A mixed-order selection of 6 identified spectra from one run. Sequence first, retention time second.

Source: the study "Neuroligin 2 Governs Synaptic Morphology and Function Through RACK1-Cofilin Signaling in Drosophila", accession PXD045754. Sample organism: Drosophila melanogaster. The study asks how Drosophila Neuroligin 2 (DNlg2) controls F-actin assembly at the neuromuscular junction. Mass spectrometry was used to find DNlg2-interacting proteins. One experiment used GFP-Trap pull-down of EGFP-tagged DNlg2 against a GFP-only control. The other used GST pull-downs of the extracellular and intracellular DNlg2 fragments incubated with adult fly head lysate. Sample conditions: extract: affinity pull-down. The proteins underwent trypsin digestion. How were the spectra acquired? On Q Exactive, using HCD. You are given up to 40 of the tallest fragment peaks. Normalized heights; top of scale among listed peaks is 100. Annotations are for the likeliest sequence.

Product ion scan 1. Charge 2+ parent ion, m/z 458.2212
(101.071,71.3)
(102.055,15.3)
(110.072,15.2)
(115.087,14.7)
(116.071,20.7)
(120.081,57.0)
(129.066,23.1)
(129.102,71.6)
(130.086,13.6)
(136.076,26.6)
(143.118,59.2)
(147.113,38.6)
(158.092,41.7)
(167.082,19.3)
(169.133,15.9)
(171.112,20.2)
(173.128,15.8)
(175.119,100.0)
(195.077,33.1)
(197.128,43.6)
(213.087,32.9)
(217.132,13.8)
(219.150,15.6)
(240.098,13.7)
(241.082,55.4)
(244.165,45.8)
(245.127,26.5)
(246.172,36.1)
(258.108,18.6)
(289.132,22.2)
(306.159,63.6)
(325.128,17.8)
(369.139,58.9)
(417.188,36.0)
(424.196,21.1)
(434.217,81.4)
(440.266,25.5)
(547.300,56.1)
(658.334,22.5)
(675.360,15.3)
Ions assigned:
immonium Q: 101.071
immonium E: 102.055
y1-NH3: 158.092
y1: 175.119
a2: 213.087
internal EQ-H2O: 240.098
b2: 241.082
internal EQ: 258.108
y2-NH3: 289.132
y2: 306.159
b3: 369.139
y3-NH3: 417.188
y3: 434.217
y4: 547.300
y5-NH3: 658.334
y5: 675.360
Best hit: [Gln->pyro-Glu]-QEQLQMR 99%
RT: 32.3 min

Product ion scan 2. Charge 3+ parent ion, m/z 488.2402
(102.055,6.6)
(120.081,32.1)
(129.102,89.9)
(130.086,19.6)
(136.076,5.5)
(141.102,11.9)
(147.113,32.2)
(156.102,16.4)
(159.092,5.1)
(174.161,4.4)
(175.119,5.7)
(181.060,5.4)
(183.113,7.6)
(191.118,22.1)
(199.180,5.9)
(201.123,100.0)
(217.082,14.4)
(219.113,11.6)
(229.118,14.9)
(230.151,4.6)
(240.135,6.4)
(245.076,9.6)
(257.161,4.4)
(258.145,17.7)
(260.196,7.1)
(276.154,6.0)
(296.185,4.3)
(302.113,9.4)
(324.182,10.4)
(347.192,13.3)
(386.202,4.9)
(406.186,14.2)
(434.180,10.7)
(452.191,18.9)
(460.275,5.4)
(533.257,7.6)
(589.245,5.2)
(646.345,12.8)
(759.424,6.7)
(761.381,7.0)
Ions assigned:
immonium E: 102.055
y1-H2O: 129.102
y1-NH3: 130.086
y1: 147.113
immonium W: 159.092
a2: 201.123
b2: 229.118
y2-H2O: 258.145
y2: 276.154
y3: 347.192
y4: 460.275
y5: 646.345
y6: 761.381
Best hit: DIDETKDWIAEK 99%
RT: 41.4 min

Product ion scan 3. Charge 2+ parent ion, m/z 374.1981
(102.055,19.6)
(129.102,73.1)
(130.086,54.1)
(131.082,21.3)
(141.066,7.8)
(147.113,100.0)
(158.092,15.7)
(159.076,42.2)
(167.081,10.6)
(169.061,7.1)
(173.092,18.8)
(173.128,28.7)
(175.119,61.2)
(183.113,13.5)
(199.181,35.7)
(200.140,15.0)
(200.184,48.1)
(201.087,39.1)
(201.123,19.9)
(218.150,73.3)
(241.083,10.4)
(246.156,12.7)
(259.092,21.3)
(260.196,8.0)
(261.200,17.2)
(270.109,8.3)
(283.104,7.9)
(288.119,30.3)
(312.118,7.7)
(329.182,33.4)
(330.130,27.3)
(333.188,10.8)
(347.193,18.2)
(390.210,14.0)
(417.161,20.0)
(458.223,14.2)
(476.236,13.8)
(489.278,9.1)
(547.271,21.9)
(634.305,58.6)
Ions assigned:
immonium E: 102.055
y1-H2O: 129.102
y1-NH3: 130.086
internal SA-CO: 131.082
internal SA-H2O: 141.066
y1: 147.113
internal SA: 159.076
internal AE-CO: 173.092
a2: 173.128
b2-H2O: 183.113
y2-H2O: 200.140
internal AE: 201.087
b2: 201.123
y2: 218.150
internal EE-H2O: 241.083
internal EE: 259.092
internal SAE-H2O: 270.109
internal SAE: 288.119
internal AEE-H2O: 312.118
y3-H2O: 329.182
internal AEE: 330.130
y3: 347.193
internal SAEE: 417.161
y4-H2O: 458.223
y4: 476.236
y5: 547.271
y6: 634.305
Best hit: ISAEEAK 98%
RT: 11.8 min

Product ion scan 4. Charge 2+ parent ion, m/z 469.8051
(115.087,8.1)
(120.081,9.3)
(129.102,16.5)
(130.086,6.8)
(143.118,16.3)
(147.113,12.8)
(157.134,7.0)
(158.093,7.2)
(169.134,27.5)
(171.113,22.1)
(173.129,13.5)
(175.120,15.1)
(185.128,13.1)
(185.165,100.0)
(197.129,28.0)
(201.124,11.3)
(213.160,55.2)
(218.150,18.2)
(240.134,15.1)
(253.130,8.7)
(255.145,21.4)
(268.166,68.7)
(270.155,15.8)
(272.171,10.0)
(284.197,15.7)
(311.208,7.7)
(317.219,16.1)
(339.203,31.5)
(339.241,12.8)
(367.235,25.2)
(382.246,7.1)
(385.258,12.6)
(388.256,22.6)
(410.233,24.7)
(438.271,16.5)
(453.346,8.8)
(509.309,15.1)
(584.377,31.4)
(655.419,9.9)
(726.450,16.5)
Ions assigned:
y1-H2O: 129.102
y1-NH3: 130.086
y1: 147.113
a2: 185.165
y2-NH3: 201.124
b2: 213.160
y2: 218.150
internal AAP: 240.134
internal APV: 268.166
b3: 284.197
y3: 317.219
internal AAPV: 339.203
internal PVAV: 367.235
y4: 388.256
internal PVAVA: 438.271
y6: 584.377
y7: 655.419
y8: 726.450
Best hit: VLAAPVAVAK 99%
RT: 33.9 min

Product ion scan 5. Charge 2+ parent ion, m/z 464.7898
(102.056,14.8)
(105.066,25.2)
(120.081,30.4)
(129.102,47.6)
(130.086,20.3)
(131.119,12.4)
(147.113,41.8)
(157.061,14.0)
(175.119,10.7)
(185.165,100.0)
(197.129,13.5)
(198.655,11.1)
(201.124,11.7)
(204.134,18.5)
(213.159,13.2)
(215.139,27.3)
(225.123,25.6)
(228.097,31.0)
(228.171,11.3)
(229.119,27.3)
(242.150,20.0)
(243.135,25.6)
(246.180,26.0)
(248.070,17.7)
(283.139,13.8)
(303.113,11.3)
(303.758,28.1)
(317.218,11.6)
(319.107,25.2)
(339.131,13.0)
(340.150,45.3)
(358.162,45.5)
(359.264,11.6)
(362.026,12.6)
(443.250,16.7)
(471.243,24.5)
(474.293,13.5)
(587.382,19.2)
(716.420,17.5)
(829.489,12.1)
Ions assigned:
immonium E: 102.056
y1-H2O: 129.102
y1-NH3: 130.086
y1: 147.113
a2: 185.165
b2: 213.159
y2-H2O: 228.171
y2: 246.180
internal EID-H2O: 340.150
internal EID: 358.162
y3: 359.264
internal IEID: 471.243
y4: 474.293
y5: 587.382
y6: 716.420
y7: 829.489
Best hit: VIEIDLVK 99%
RT: 50.4 min

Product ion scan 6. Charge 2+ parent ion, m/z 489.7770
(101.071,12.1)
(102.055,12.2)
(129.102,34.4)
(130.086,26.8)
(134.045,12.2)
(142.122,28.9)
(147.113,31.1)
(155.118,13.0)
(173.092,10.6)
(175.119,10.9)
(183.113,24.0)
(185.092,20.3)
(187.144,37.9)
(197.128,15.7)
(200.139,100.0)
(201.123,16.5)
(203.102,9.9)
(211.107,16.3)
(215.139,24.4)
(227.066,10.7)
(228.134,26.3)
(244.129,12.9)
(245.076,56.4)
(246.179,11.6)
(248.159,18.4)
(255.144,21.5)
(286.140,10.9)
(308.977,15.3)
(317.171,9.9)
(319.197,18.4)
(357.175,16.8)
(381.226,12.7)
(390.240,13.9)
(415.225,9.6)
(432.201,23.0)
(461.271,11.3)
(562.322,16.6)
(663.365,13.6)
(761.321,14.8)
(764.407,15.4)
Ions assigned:
y1-H2O: 129.102
y1-NH3: 130.086
y1: 147.113
a2: 187.144
b2-H2O: 197.128
b2: 215.139
internal TAA: 244.129
y2: 248.159
y3: 319.197
y5: 461.271
y6: 562.322
y7: 663.365
y8: 764.407
Best hit: ITTTTAAATK 99%
RT: 13.2 min